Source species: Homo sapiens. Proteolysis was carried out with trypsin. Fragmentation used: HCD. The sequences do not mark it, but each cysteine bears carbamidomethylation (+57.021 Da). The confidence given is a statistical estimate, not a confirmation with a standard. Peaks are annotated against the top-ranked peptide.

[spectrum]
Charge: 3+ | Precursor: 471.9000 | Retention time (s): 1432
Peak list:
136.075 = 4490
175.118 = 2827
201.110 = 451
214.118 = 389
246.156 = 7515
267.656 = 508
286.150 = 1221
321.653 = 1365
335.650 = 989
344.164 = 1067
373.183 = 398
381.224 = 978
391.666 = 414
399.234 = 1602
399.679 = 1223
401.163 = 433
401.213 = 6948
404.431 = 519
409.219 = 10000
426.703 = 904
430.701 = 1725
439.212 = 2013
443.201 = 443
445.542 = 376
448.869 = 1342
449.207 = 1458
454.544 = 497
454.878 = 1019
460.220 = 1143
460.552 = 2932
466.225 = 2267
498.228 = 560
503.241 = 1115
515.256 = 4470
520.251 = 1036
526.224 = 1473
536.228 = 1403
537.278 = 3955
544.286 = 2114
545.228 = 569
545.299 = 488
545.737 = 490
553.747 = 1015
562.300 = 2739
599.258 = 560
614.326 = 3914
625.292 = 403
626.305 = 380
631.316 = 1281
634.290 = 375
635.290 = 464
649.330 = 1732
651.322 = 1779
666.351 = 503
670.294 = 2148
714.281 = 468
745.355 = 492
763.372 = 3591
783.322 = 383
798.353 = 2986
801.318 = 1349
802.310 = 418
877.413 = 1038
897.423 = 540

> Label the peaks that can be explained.
175.118  y1 +R
246.156  y2 +A
409.219  y3 +Y
537.278  y4 +Q
651.322  y5 +N
426.703  y7^2 +SN
286.150  b2 +ER
399.234  b3 +I
562.300  b4 +Y
649.330  b5 +S
763.372  b6 +N
877.413  b7 +N
439.212  b7^2
503.241  b8^2 +Q
520.251  y4-17
634.290  y5-17
381.224  b3-18
544.286  b4-18
631.316  b5-18
745.355  b6-18
373.183  b6-18^2
430.701  b7-17^2
466.225  prec-17^3
136.075  immonium Y

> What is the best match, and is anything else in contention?
ERIYSNNQYAR
Assignment confidence: confident, 99%

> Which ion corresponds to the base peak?
The ion y3 accounts for m/z 409.219: the last 3 residues (YAR), charge 1+.

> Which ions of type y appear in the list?
y1, y2, y3, y4, y5 and y7.